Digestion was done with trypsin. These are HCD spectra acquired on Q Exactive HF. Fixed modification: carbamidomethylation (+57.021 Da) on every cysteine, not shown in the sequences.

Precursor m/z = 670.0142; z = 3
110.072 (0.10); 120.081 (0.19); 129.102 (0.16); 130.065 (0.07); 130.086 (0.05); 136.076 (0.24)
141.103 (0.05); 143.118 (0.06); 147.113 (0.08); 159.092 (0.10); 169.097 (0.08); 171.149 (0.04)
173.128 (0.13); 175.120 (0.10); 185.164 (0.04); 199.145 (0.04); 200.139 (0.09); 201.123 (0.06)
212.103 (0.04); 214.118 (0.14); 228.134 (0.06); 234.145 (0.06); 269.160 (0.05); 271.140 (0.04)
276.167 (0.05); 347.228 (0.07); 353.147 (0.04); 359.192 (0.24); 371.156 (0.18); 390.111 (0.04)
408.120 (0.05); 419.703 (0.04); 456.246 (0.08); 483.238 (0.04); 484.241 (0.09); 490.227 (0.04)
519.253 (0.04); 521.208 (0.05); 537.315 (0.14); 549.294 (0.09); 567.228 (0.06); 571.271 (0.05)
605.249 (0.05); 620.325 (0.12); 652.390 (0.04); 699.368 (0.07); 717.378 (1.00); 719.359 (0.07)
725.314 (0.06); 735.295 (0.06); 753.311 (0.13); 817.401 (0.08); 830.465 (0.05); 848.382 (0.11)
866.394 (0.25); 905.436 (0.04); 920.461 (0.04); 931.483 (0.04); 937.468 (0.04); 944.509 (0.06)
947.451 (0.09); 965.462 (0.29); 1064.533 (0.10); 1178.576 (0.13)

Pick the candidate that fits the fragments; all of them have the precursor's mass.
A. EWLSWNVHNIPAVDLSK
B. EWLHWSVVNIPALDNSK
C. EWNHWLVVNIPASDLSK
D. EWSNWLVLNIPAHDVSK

EWNHWLVVNIPASDLSK, candidate C.

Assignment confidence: near certain
Fragment ions: 110.07 H immonium, 129.10 y1-H2O, 130.09 y1-NH3, 141.10 internal PA-CO, 147.11 y1, 159.09 W immonium, 169.10 internal PA, 171.15 internal VV-CO, 173.13 internal LS-CO, 199.15 internal VV, 200.14 internal NI-CO, 201.12 internal LS, 214.12 internal VN, 228.13 internal NI, 234.15 y2, 347.23 y3, 359.19 y7^2+, 371.16 internal PASD, 483.24 b7^2+, 484.24 internal PASDL, 549.29 y5, 567.23 b4, 571.27 internal PASDLS, 620.33 y6, 699.37 y7-H2O, 717.38 y7, 725.31 a5, 735.30 b5-H2O, 753.31 b5, 830.47 y8, 848.38 b6-H2O, 866.39 b6, 937.47 a7, 944.51 y9, 947.45 b7-H2O, 965.46 b7, 1064.53 b8, 1178.58 b9